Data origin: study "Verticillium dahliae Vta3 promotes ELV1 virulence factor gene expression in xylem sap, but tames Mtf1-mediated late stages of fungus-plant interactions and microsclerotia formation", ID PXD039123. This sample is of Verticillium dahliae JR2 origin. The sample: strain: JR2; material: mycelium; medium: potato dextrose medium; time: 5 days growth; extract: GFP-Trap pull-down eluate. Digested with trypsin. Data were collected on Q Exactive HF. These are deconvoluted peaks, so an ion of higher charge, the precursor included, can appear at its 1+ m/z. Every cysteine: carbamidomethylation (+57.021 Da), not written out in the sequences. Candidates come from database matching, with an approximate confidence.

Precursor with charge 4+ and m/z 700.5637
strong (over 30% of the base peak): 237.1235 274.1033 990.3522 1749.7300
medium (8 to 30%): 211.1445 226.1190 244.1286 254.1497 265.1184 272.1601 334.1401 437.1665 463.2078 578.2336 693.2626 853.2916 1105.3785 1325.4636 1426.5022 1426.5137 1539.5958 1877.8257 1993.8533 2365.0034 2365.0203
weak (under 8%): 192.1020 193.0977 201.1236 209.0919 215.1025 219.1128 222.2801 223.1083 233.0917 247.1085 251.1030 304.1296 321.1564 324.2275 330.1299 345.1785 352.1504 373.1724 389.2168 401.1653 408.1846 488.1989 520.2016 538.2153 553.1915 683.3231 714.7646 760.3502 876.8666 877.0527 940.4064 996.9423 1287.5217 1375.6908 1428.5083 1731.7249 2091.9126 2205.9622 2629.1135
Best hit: AVTYSADVDKPLLTGYDHCDDCQR
P(correct): 99%
Other contenders: none found
Chemical formula: C117H179N33O43S2
Calculated mass: 2798.2276 Da
Precursor mass error: -0.7 ppm
Intensity explained: 82%
Bonds covered: 15 of 23
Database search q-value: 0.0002
Source protein: CENP-V/GFA domain-containing protein (BJF96_g9300, A0A2J8DU20)
Position in protein: 11-34
Species: Verticillium dahliae
Neutral mass: 2798.226 Da
Residues whose order the peaks leave open: A1-V2, S5-D7, V8-D9, P11-L12, G15-Y16, C22-R24
Labelled peaks:
- internal TY-CO, 237.12
- y14, 1749.73
- y7, 990.35
- internal SAD, 274.10
- internal TY, 265.12
- y6, 853.29
- y3, 463.21
- y10, 1325.46
- y20, 2365.02
- y4, 578.23
- y11, 1426.51
- b3, 272.16
- internal DK, 244.13
- y8, 1105.38
- b3-H2O, 254.15
- y12, 1539.60
- y5, 693.26
- internal PL, 211.14
- y15, 1877.83
- internal YSAD, 437.17
- internal TYS-H2O, 334.14
- internal YS, 251.10
- y14-H2O, 1731.72
- internal YS-CO, 223.11
- internal TYS, 352.15
- internal SADV, 373.17
- internal PLL, 324.23
- internal DVD, 330.13
- y22, 2629.11
- internal DV, 215.10
- y22 3+, 877.05
- internal YS-H2O, 233.09
- internal VT, 201.12
- internal ADVD, 401.17
- y17, 2091.91
- y8 2+, 553.19
- internal TY-H2O, 247.11